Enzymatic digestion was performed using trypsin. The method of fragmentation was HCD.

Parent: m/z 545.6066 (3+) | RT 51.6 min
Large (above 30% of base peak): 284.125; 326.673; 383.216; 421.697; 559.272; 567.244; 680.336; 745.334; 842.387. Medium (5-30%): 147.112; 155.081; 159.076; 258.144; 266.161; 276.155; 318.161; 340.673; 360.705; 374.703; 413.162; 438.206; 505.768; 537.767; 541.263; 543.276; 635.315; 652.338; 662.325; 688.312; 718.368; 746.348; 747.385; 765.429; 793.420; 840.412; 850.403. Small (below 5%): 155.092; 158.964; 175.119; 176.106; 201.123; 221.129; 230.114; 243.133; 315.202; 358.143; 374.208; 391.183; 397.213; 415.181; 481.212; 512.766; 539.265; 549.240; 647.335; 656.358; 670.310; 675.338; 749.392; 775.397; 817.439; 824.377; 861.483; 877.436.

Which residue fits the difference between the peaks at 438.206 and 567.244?
The step is 129.038; glutamate (E) has residue mass 129.043 and matches it.

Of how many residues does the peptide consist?
The peptide has 15 residues.

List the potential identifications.
HKGDELIPGEPADEK
Confidence: 99%

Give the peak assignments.
842.387 (y8); 559.272 (y5); 680.336 (b6); 421.697 (y8 2+); 567.244 (b5); 745.334 (y7); 284.125 (b5 2+); 793.420 (b7); 276.155 (y2); 258.144 (y2-H2O); 155.081 (int. PG); 147.112 (y1); 652.338 (a6); 266.161 (b2); 340.673 (b6 2+); 662.325 (b6-H2O); 438.206 (b4); 688.312 (y6); 541.263 (y5-H2O); 397.213 (b7 2+); 670.310 (y6-H2O); 549.240 (b5-H2O); 415.181 (int. GDEL); 824.377 (y8-H2O); 391.183 (y3); 243.133 (int. EL)

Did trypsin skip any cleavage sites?
1 skipped, after K2.